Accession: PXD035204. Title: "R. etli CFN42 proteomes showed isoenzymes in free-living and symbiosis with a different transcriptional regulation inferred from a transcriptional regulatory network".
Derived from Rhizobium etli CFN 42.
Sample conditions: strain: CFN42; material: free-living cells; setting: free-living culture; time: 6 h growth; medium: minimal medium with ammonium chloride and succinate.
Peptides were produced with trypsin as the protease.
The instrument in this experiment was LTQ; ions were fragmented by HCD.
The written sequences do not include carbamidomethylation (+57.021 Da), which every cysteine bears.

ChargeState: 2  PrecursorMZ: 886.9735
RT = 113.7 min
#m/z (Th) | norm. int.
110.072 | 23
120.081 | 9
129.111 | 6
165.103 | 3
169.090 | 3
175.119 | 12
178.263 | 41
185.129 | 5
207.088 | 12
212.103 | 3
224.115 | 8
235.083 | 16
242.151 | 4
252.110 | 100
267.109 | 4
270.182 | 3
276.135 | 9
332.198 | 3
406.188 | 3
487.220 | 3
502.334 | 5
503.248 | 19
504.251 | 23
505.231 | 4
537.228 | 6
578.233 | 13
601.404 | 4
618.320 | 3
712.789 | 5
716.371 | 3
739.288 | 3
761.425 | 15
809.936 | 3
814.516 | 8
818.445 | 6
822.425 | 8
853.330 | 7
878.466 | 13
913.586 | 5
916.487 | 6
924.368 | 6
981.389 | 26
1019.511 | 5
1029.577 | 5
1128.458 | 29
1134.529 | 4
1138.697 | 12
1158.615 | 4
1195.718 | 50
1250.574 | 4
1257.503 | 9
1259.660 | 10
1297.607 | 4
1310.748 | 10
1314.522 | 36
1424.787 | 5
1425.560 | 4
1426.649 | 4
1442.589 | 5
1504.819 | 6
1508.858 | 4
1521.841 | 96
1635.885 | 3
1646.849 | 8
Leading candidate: HNPNDGPQVNVVTLLR
Assignment confidence: confident, 99%
Other possibilities: none
Mods: none; Formula: C76H125N25O24; Calculated monoisotopic mass: 1771.9329 Da; Backbone bonds with an ion: 11 of 15; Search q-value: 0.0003; Protein: Plasmid partitioning protein RepAa2 (repAa2, Q2K2C5); Neutral mass: 1771.932 Da; Order not fixed by the main ion series: P7-Q8, N10-V11, T13-L15
Peak labels:
imm. H 110.072
y1 175.119
int(NP) 212.103
a2 224.115
b2-NH3 235.083
b2 252.110
y4 502.334
b5 578.233
y5 601.404
y14++ 761.425
y15-NH3++ 809.936
y7 814.516
y15++ 818.445
precursor-NH3++ 878.466
y8 913.586
y10 1138.697
y11 1195.718
y12 1310.748
y13 1424.787
y14-NH3 1504.819
y14 1521.841
y15 1635.885
Probable co-eluting peptide: IAFQGEFGANSDMACR (2+), giving b2 185.129, b3 332.198, y3 406.188, y4 537.228, y6 739.288, y7 853.330, y8 924.368, y9 981.389, y10 1128.458, y11 1257.503, y12 1314.522, y13 1442.589